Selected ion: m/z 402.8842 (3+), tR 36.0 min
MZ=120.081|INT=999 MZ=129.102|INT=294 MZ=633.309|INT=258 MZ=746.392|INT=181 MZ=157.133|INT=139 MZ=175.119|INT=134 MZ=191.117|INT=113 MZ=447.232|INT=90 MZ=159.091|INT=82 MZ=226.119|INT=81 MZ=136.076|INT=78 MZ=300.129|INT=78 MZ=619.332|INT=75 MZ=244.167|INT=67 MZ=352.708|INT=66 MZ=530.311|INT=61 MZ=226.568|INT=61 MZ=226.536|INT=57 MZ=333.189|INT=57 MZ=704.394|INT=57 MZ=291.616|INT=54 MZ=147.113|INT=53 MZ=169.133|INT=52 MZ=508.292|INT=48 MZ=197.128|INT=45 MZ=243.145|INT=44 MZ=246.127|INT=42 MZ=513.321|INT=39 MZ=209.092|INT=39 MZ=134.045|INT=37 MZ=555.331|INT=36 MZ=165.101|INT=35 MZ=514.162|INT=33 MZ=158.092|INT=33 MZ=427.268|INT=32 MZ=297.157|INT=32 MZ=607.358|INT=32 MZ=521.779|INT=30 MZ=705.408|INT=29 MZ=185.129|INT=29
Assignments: Imm-F (120.081), y5 (633.309), y6 (746.392), y1 (175.119), a2 (191.117), y4 (447.232), Imm-W (159.091), y3 (333.189), internal NK (243.145), y1-17 (158.092), internal ANKI (427.268), y9-17^2 (521.779)
Shortlist: {"FANKIWNASR": 0.99}
Modified residues: none; Molecular formula: C55H83N17O14; Calculated mass: 1205.6305 Da; Error: +0.2 ppm; Matched intensity: 54%; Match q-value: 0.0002; Taxon: Fervidobacterium changbaicum; Order taken from the database: F1-K4, A8-S9

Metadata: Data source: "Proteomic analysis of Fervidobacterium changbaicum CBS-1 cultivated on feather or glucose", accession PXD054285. The sample was taken from Fervidobacterium changbaicum. Recorded for this sample: strain: CBS-1; genome: CP026721. The protein sample was treated with trypsin for digestion. MS used: Orbitrap Exploris 480.